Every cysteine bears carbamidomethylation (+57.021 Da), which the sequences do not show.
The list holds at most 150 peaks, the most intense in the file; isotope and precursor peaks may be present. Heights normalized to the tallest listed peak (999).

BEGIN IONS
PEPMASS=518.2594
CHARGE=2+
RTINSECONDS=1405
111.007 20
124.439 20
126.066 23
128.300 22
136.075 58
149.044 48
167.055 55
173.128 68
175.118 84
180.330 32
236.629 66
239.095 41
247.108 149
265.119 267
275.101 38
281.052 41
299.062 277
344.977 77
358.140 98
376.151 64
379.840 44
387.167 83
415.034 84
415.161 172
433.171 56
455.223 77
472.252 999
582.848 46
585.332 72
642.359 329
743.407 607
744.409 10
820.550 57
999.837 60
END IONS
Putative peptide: EYTGLPAER
Conf.: 99%
Modifications: none | Calculated mass: 1034.5033 Da | Precursor error: +0.9 ppm | From protein: L-lactate dehydrogenase 2 (ldh2, P65258) | Location: 134-142 | Organism: Staphylococcus aureus | Measured neutral mass: 1034.504 Da
Identified fragments: y4 at 472.252, y7 at 743.407, y6 at 642.359, a2 at 265.119, y1 at 175.118, y4-NH3 at 455.223, y5 at 585.332, y4^2 at 236.629, b3-H2O at 376.151, immonium Y at 136.075, b4-H2O at 433.171, b2-H2O at 275.101, y7+i at 744.409

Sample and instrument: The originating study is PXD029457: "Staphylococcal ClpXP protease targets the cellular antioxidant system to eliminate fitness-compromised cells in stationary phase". The sample originates from Staphylococcus aureus. The protease here was trypsin. Spectra from Orbitrap Fusion Lumos.